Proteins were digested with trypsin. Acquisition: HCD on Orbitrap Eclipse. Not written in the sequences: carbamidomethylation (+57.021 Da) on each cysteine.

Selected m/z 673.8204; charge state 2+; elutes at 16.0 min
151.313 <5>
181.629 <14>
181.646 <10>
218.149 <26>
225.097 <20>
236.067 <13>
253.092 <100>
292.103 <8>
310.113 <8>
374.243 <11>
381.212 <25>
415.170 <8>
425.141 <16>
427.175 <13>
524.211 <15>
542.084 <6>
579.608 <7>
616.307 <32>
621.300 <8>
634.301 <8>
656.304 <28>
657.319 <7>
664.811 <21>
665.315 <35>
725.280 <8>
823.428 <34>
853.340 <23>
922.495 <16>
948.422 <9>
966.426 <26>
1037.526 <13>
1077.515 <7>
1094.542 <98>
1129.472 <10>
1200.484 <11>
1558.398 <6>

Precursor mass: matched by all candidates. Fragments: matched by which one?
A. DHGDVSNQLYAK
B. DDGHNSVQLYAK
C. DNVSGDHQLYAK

Which one? A, DHGDVSNQLYAK.

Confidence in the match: very high, 99%
Fragment assignments:
y2 218.149
y3 381.212
y7 823.428
y8 922.495
y9 1037.526
y10 1094.542
y11²⁺ 616.307
b2 253.092
b3 310.113
b4 425.141
b5 524.211
b7 725.280
b8 853.340
b8²⁺ 427.175
b9 966.426
b10 1129.472
y10-NH3 1077.515
b3-H2O 292.103
b9-H2O 948.422
a2 225.097
precursor-H2O²⁺ 664.811
precursor-NH3²⁺ 665.315